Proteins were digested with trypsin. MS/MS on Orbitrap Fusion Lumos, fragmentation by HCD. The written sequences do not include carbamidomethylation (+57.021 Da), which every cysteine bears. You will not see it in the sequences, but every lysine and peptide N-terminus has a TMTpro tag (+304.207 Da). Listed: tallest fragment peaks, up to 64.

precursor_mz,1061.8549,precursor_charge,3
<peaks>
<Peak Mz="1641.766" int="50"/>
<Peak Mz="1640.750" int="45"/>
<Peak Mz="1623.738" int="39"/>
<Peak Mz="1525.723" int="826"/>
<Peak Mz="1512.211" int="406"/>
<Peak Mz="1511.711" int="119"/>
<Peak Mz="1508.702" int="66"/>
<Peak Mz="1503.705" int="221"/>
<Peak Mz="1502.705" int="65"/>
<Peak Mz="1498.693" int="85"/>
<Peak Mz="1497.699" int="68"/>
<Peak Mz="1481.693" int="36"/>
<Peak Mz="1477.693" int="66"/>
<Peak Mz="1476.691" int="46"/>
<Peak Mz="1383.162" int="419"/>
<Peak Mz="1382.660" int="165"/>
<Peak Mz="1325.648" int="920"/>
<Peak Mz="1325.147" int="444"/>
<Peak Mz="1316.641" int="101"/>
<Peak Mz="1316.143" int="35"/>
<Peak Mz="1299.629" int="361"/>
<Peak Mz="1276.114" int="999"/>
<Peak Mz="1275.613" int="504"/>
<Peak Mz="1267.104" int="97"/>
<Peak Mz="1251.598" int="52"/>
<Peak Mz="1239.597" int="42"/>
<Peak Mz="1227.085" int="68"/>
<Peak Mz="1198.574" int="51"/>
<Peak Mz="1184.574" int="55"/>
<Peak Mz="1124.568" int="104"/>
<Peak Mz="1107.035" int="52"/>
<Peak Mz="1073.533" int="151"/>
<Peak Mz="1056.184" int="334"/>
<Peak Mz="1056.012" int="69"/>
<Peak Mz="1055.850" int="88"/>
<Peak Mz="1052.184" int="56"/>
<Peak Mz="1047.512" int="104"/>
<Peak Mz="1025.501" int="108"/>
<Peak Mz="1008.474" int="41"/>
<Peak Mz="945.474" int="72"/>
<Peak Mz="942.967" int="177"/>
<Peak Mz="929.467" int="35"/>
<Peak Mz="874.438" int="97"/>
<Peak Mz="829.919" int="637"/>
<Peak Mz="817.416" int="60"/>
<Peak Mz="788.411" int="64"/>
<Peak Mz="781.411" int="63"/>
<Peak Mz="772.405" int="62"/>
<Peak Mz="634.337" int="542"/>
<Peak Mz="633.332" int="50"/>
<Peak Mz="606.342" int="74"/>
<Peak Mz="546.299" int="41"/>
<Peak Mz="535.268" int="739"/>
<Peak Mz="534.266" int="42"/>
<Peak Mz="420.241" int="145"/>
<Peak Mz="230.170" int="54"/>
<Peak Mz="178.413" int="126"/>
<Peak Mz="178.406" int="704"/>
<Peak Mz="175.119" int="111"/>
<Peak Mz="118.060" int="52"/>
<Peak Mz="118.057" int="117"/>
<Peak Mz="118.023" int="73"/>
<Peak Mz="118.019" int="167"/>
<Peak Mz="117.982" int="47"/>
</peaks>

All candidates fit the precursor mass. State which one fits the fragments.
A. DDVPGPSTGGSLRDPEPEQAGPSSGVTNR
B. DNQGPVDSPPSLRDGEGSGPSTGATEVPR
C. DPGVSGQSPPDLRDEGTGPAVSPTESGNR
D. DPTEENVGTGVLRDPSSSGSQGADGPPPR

A fits best. Matched b and y ions per candidate: 24 for A, 5 for B, 3 for C and 5 for D.

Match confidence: confident, 99%
Fragment assignments: 175.119 = y1 | 546.299 = y5 | 633.332 = y6 | 817.416 = y8 | 874.438 = y9 | 945.474 = y10 | 1299.629 = y13 | 1525.723 = y15 | 1640.750 = y16 | 1198.574 = y24++ | 1227.085 = y25++ | 1275.613 = y26++ | 1325.147 = y27++ | 1382.660 = y28++ | 420.241 = b1 | 535.268 = b2 | 634.337 = b3 | 788.411 = b5 | 1073.533 = b8 | 772.405 = b13++ | 829.919 = b14++ | 942.967 = b16++ | 1056.012 = b18++ | 1276.114 = b23++ | 1184.574 = y12-H2O | 1508.702 = y15-NH3 | 1623.738 = y16-NH3 | 1316.143 = y27-H2O++ | 1316.641 = y27-NH3++ | 1267.104 = b23-H2O++ | 606.342 = a3 | 1055.850 = p-H2O+++ | 1056.184 = p-NH3+++ | 1325.648 = y27++ isotope | 1383.162 = y28++ isotope | 1641.766 = y16 isotope